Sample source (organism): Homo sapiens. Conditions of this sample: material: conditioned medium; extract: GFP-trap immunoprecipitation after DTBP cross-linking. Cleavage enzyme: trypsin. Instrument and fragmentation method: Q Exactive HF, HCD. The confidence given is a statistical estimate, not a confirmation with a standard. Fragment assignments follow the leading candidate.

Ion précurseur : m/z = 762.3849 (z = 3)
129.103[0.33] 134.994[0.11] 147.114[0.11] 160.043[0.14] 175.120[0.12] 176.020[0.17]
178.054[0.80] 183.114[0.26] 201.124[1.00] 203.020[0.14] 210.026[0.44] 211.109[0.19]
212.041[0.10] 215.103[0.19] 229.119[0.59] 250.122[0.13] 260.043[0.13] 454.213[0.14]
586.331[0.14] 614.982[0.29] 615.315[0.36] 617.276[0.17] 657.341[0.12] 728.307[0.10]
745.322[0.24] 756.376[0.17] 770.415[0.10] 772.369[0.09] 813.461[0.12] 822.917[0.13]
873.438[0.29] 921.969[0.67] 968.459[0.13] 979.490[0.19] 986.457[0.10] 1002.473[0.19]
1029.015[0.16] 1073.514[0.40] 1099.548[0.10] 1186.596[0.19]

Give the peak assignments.
147.11 y1 +K; 250.12 y2 +C; 454.21 y4 +GF; 617.28 y5 +Y; 873.44 y7 +KQ; 1002.47 y8 +E; 1073.51 y9 +A; 1186.60 y10 +L; 822.92 y14^2; 921.97 y16^2 +PT; 979.49 y17^2 +D; 1029.02 y18^2 +V; 229.12 b2 +EV; 986.46 b9; 1099.55 b10 +L; 129.10 y1-18; 728.31 y6-17; 211.11 b2-18; 968.46 b9-18; 201.12 a2; 756.38 precursor-18^3; 215.10 int VD; 657.34 int PTKCNL

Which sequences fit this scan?
EVVDPTKCNLLAEKQYGFCK
Confidence: firm

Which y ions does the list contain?
y1, y2, y4, y5, y7, y8, y9, y10, y14, y16, y17 and y18.

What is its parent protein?
Alpha-2-HS-glycoprotein (AHSG, P12763, Bos taurus), residues 212 to 231.

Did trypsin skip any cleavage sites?
Missed sites: 2, after K7 and K14.

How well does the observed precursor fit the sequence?
With a calculated m/z of 762.3817, the error comes to +4.2 ppm.